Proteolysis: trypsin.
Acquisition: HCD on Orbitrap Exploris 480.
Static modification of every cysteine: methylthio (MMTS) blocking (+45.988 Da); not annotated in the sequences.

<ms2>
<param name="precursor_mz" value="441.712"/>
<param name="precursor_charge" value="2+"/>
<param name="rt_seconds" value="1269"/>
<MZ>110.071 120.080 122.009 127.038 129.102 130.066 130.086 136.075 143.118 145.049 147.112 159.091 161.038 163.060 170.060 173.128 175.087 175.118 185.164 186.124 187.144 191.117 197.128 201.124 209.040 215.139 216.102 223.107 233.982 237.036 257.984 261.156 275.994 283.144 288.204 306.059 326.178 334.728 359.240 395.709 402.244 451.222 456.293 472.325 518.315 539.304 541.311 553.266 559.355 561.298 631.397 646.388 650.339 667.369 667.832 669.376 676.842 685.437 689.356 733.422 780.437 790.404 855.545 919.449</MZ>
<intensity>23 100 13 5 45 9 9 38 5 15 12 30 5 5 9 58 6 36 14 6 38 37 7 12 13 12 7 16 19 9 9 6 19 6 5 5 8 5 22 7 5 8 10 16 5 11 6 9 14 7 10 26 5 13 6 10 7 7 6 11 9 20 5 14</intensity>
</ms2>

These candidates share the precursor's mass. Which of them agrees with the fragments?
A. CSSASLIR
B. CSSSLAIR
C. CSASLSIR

B
The counts of b and y ions that match are 6 for A, 8 for B and 5 for C.

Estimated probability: 0.99
Identified fragments: y1 at 175.118; y2 at 288.204; y3 at 359.240; y4 at 472.325; y5 at 559.355; y6 at 646.388; y7 at 733.422; b2 at 237.036; b3-H2O at 306.059; a1 at 122.009; a2 at 209.040